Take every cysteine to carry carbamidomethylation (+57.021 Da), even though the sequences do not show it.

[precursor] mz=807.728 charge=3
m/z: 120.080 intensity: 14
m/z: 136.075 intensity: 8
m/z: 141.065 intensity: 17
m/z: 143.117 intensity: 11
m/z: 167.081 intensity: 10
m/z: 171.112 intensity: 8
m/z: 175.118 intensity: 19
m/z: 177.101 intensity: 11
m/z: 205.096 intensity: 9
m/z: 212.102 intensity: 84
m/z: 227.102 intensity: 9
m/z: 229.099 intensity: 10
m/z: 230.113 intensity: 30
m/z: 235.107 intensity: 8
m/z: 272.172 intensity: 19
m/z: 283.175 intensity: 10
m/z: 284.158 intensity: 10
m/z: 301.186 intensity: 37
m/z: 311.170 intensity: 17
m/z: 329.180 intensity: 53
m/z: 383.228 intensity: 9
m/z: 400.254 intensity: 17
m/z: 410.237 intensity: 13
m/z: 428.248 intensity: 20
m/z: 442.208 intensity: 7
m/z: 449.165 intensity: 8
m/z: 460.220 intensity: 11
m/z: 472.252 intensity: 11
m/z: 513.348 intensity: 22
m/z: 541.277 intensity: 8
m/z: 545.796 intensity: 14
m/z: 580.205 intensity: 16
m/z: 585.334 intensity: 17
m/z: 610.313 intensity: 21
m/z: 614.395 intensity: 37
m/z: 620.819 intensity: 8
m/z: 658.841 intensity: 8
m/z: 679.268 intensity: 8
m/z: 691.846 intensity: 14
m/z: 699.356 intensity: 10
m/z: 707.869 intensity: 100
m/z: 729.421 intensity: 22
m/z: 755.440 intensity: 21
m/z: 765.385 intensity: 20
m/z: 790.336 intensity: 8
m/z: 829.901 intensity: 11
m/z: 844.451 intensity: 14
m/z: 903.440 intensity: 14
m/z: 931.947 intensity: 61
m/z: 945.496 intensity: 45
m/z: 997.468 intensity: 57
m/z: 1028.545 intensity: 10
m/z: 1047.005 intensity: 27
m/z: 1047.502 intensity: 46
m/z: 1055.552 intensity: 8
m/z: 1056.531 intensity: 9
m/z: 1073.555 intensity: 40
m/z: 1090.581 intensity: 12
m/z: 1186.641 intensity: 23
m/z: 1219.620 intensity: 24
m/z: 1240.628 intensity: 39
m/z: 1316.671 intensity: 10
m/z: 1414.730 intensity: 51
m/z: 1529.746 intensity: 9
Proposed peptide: GTAVVMGFEDPMLQTDDTPIKR
Confidence in the match: firm, 99%
Runners-up: none
Modified residues: none; Molecular formula: C104H169N27O35S2; Calculated mass: 2420.1716 Da; Matched intensity: 75%; Taxon: Homo sapiens; Order taken from the database: G1-A3, P11-M12, P19-K21
Peaks accounted for:
175.12: y1
513.35: y4
614.40: y5
729.42: y6
844.45: y7
945.50: y8
1073.56: y9
1186.64: y10
1414.73: y12
707.87: y12^2
1529.75: y13
765.39: y13^2
829.90: y14^2
903.44: y15^2
931.95: y16^2
997.47: y17^2
1047.01: y18^2
230.11: b3
329.18: b4
428.25: b5
1055.55: y9-H2O
1056.53: y9-NH3
699.36: y12-NH3^2
141.07: b2-H2O
212.10: b3-H2O
311.17: b4-H2O
410.24: b5-H2O
541.28: b6-H2O
301.19: a4
400.25: a5
143.12: int(AV-CO)
171.11: int(AV)
177.10: int(GF-CO)
205.10: int(GF)
229.10: int(PM)
449.17: int(GFED)
120.08: immonium F
1047.50: y18^2 13C

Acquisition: The analysed material came from Homo sapiens. The peptide ions were fragmented by HCD.